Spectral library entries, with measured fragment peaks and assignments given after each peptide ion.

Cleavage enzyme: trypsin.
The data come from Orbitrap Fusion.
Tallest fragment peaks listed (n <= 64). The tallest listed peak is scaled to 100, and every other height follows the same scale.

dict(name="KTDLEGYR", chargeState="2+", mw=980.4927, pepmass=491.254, mz_values=[101.107, 102.091, 129.102, 130.086, 136.075, 151.086, 157.133, 158.092, 168.112, 175.118, 185.128, 195.112, 201.122, 212.139, 213.123, 217.081, 230.149, 310.139, 321.157, 327.167, 328.150, 338.182, 345.177, 378.177, 395.203, 430.265, 458.261, 460.736, 469.241, 473.736, 474.233, 482.248, 482.743, 506.234, 507.223, 524.247, 525.802, 570.279, 581.316, 587.303, 589.824, 590.325, 637.330, 644.323, 734.342, 735.333, 752.357, 807.390, 809.377, 835.394, 853.405, 863.388], intensity_values=[5, 2, 73, 1, 1, 3, 3, 3, 1, 8, 5, 1, 1, 3, 4, 1, 6, 1, 2, 1, 4, 1, 7, 3, 22, 2, 2, 1, 1, 3, 3, 26, 59, 2, 2, 18, 1, 1, 1, 2, 2, 5, 37, 1, 1, 2, 61, 1, 3, 12, 100, 11], annotation=["a(1)", "", "", "", "imm. Y", "", "", "y(1)-NH3", "", "y(1)", "", "", "", "b(2)-H2O", "b(2)-NH3", "int. TD", "b(2)", "", "y(2)-NH3", "b(3)-H2O", "b(3)-NH3", "y(2)", "b(3)", "y(3)-NH3", "y(3)", "a(4)", "b(4)", "", "", "", "", "parent-H2O++", "parent-NH3++", "y(4)-H2O", "y(4)-NH3", "y(4)", "", "b(5)-NH3", "", "b(5)", "", "", "y(5)", "b(6)", "y(6)-H2O", "y(6)-NH3", "y(6)", "b(7)", "", "y(7)-H2O", "y(7)", ""])
Posterior probability: 0.99

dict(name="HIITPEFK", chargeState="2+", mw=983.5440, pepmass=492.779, mz_values=[101.071, 110.071, 120.080, 129.102, 130.086, 136.075, 143.117, 147.112, 157.133, 159.076, 171.112, 173.128, 173.427, 175.118, 185.091, 200.102, 201.123, 223.155, 229.155, 230.113, 251.150, 258.144, 294.181, 304.186, 321.185, 326.178, 335.184, 346.224, 347.191, 369.215, 372.666, 377.727, 386.664, 394.679, 399.671, 408.678, 413.246, 417.701, 430.691, 446.260, 462.166, 465.281, 470.173, 475.760, 503.257, 517.300, 520.278, 574.295, 588.336, 596.310, 609.324, 634.809, 635.311, 638.326, 652.335, 669.360, 684.318, 691.379, 726.488, 732.384, 734.408, 847.494, 888.519, 950.492], intensity_values=[13, 46, 37, 100, 56, 38, 19, 50, 13, 25, 17, 38, 67, 37, 14, 12, 13, 79, 15, 15, 57, 12, 34, 16, 27, 13, 17, 14, 29, 19, 27, 52, 39, 17, 13, 62, 12, 13, 26, 19, 18, 15, 30, 13, 14, 40, 44, 24, 100, 16, 16, 23, 32, 25, 15, 13, 16, 18, 21, 18, 50, 19, 21, 17], annotation=["", "imm. H", "imm. F", "y(1)-H2O", "y(1)-NH3", "", "", "y(1)", "", "", "", "", "", "", "", "", "", "a(2)", "", "", "b(2)", "", "y(2)", "", "", "", "", "b(3)-H2O", "", "", "", "", "", "", "", "", "", "", "", "", "", "b(4)", "", "", "y(4)-NH3", "", "y(4)", "", "", "", "", "", "", "", "", "", "", "b(6)", "", "", "y(6)", "y(7)", "", ""])
Posterior probability: 0.99

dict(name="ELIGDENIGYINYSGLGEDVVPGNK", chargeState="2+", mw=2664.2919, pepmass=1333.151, mz_values=[158.394, 169.096, 173.424, 215.139, 226.118, 243.132, 244.091, 244.128, 261.155, 269.124, 270.106, 286.139, 287.135, 312.159, 318.178, 338.207, 359.116, 378.638, 380.193, 397.219, 398.204, 399.120, 404.029, 408.196, 415.229, 416.138, 445.434, 451.083, 456.853, 476.315, 483.446, 483.550, 483.631, 510.258, 512.199, 514.299, 529.223, 613.363, 625.281, 639.298, 642.311, 704.285, 728.385, 753.352, 754.330, 771.352, 857.435, 862.399, 866.425, 884.434, 914.456, 974.433, 1084.565, 1086.534, 1087.518, 1104.512, 1171.595, 1217.591, 1335.666, 1367.651, 1448.703, 1561.770, 1725.842, 1781.858], intensity_values=[1, 1, 8, 2, 2, 2, 2, 1, 2, 4, 2, 4, 3, 2, 4, 1, 2, 1, 2, 5, 4, 1, 1, 1, 100, 3, 1, 2, 1, 1, 1, 2, 2, 2, 2, 10, 5, 4, 2, 3, 2, 1, 3, 3, 4, 6, 2, 2, 7, 6, 8, 2, 4, 2, 3, 3, 8, 2, 3, 2, 7, 5, 2, 9], annotation=["", "", "", "a(2)", "", "b(2)", "int. EN", "y(2)-NH3", "y(2)", "int. PGN", "", "int. IGD", "", "", "y(3)", "b(3)-H2O", "int. DEN", "", "", "y(4)-H2O", "y(4)-NH3", "", "", "", "y(4)", "int. GDEN", "", "", "", "", "", "", "", "b(5)-H2O", "", "y(5)", "", "y(6)", "", "b(6)-H2O", "", "", "y(7)", "b(7)-H2O", "b(7)-NH3", "b(7)", "y(8)", "", "b(8)-H2O", "b(8)", "y(9)", "", "y(11)", "", "", "b(10)", "y(12)", "b(11)", "", "", "y(14)", "y(15)", "", "y(17)"])
Posterior probability: 0.99